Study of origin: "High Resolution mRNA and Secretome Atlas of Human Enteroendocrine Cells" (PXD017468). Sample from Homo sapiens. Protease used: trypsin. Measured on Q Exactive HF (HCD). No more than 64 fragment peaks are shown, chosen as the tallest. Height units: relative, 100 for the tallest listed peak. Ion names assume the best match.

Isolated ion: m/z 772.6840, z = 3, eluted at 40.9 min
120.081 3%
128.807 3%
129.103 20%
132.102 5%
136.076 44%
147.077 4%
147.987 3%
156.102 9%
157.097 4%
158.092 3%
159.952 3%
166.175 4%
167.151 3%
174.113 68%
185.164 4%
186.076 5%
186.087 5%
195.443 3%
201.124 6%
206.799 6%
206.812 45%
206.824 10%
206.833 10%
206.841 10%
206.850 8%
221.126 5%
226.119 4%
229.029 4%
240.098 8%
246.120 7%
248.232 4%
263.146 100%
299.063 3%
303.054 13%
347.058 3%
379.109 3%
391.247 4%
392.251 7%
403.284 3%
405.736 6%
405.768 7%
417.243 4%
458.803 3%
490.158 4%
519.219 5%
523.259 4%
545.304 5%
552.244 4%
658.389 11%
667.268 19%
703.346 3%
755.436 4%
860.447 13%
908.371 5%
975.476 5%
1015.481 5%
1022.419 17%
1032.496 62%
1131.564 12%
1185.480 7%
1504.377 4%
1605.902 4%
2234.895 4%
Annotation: 136.076 [imm. Y], 158.092 [y1-NH3], 417.243 [y3], 519.219 [int PSGNY], 545.304 [y4], 552.244 [b5], 658.389 [y5], 667.268 [b6], 860.447 [y7], 908.371 [b9], 975.476 [y8], 1022.419 [b10], 1032.496 [y9], 1131.564 [y10], 1185.480 [b11]
Putative peptide: DEHGIDPSGNYVGDSDLQLER
Confidence: secure, 99%
Modifications: none | Elemental formula: C96H146N28O39 | Mass error: -0.0 ppm | Intensity explained: 32% | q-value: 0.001 | Neutral mass: 2315.030 Da | Stretches of unproven order: D1-I5, P7-G9, S15-D16, L19-R21